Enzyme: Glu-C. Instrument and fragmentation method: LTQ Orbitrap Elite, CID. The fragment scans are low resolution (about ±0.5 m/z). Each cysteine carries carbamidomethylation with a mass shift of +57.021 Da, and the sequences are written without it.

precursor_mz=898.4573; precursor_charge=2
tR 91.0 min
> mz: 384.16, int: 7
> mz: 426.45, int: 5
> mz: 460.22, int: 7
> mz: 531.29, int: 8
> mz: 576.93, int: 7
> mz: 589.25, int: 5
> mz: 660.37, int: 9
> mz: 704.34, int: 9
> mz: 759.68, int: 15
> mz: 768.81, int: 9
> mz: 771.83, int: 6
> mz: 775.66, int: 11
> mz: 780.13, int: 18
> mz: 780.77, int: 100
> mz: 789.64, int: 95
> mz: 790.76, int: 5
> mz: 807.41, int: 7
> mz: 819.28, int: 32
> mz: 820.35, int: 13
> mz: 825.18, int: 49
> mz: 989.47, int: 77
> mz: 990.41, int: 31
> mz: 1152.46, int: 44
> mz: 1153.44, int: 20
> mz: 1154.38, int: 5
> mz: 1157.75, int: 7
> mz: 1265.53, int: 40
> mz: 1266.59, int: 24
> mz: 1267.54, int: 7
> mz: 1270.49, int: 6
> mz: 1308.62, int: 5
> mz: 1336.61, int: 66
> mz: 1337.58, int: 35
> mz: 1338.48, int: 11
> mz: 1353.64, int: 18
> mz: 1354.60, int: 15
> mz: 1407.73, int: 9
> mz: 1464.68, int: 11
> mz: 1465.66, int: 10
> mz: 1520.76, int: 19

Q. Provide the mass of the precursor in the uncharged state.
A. 1794.900 Da, obtained as 2 × (m/z − 1.00728).

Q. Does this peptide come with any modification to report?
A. Yes, it is modified: acetylation on the N-terminus.

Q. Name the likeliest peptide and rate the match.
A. (ac)-STTSREDAVYLAKLAE, 99%

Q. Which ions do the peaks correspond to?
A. 460.22: y(4), 531.29: y(5), 576.93: b(10)++, 704.34: b(6), 789.64: b(14)++, 807.41: y(7), 819.28: b(7), 820.35: b(7) iso1, 825.18: b(15)++ or y(15)-H2O++, 989.47: b(9), 990.41: b(9) iso1, 1152.46: b(10), 1153.44: b(10) iso1, 1265.53: b(11), 1266.59: b(11) iso1, 1308.62: a(12), 1336.61: b(12), 1337.58: b(12) iso1, 1464.68: y(13) or b(13)

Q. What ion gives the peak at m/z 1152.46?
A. At m/z 1152.46: b(10), corresponding to the first 10 residues (STTSREDAVY), charge 1+.

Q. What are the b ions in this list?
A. b6, b7, b9, b10, b11, b12 and b14.

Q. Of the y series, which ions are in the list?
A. y4, y5 and y7.